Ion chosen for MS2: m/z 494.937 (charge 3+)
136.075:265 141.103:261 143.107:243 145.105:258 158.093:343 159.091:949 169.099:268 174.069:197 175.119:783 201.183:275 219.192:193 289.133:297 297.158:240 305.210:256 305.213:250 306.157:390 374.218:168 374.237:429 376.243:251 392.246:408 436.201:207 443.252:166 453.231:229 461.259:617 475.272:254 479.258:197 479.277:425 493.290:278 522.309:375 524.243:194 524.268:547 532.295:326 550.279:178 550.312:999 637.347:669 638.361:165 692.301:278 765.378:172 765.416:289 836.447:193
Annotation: y(1) (175.119); y(2) (306.157); y(3) (453.231); y(4) (524.268); y(5) (637.347); y(6) (765.416); y(7) (836.447); b(1) (392.246); b(2) (479.277); b(3) (550.312); y(1)-NH3 (158.093); y(2)-NH3 (289.133); y(3)-NH3 (436.201); b(2)-H2O (461.259); b(3)-H2O (532.295); a(3) (522.309); int(AP-CO) (141.103); int(AP) (169.099); int(PAQ) (297.158); intact tag (305.213)
Putative peptide: (+304.21)-SSAPAQLAFMR
Confidence: 99%
Mods: an iTRAQ 8-plex tag on the N-terminus
Molecular formula: C58[13C]7H107N18[15N]O18S
Explained intensity: 60%
Protein: Fibronectin type-III domain-containing protein (HCFC1, A0ABI7VWJ8)
Observed mass: 1481.789 Da
Order not shown by the fragments: none

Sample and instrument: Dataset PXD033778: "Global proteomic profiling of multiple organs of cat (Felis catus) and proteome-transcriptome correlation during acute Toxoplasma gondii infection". The sample analysed here came from Felis catus. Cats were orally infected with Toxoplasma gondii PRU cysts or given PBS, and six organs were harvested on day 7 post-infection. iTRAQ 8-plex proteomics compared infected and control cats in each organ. The sample: time: 7 days post-infection. Proteolysis: trypsin. The measurements were made on TripleTOF 5600.